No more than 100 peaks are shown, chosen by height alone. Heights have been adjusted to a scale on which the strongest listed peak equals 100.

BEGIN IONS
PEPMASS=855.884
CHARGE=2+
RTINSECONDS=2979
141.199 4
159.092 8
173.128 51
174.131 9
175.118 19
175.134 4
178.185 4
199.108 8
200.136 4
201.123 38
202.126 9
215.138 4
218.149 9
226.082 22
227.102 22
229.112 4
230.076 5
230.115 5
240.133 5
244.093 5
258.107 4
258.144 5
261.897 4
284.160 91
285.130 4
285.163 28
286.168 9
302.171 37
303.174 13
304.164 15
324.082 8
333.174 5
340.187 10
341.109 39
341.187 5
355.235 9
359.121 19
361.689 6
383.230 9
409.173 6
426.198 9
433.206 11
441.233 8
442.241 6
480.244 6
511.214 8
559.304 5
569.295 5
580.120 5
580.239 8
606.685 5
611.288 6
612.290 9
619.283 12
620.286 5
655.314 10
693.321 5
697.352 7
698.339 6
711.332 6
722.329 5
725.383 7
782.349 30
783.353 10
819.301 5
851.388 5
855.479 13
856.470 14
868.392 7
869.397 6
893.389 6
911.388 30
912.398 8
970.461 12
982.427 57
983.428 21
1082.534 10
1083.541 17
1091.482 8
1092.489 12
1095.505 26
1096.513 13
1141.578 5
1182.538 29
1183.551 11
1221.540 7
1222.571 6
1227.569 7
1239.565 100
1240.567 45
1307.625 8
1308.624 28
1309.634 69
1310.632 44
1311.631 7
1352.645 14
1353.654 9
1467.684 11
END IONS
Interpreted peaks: 159.092 immonium W; 173.128 SL-CO internal; 174.131 SL-CO internal isotope; 175.118 y1; 201.123 SL internal; 202.126 SL internal isotope; 226.082 b2-H2O; 230.076 ND internal; 240.133 LGS-H2O internal; 244.093 b2; 258.144 LGS internal; 304.164 y2; 341.109 b3-H2O; 359.121 b3; 433.206 y3; 511.214 b5-H2O; 611.288 y10-H2O^2; 619.283 y4; 620.286 y4 isotope; 711.332 b7-H2O; 782.349 y5; 783.353 y5 isotope; 893.389 y6-H2O; 911.388 y6; 912.398 y6 isotope; 982.427 y7; 983.428 y7 isotope; 1092.489 b10; 1095.505 y8; 1096.513 y8 isotope; 1182.538 y9; 1183.551 y9 isotope; 1221.540 y10-H2O; 1239.565 y10; 1240.567 y10 isotope; 1352.645 y11; 1353.654 y11 isotope; 1467.684 y12
Peptide call: ENDLGSLAEYWEER [secure, 99%]
Modified residues: none; Chemical formula: C74H107N19O28; Monoisotopic mass: 1709.7533 Da; Backbone bonds with an ion: 12 of 13; From protein: DNA replication licensing factor MCM6 (MCM6, P53091); Species: Saccharomyces cerevisiae; Precursor neutral mass: 1709.753 Da

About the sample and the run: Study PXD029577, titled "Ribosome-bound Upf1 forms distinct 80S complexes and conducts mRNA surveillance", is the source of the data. The sample was taken from Saccharomyces cerevisiae. The study asks when and how the nonsense-mediated mRNA decay factors Upf1, Upf2 and Upf3 associate with ribosomes in yeast. FLAG-tagged wild-type and mutant Upf proteins were immunopurified with their bound ribosomes, and the input and immunopurified ribosome fractions were analysed by mass spectrometry. Biological triplicates of each strain were measured in technical triplicate. Conditions of this sample: method: Orbitrap Fusion Lumos, C-terminal FLAG tag dataset. Proteins were proteolysed with trypsin.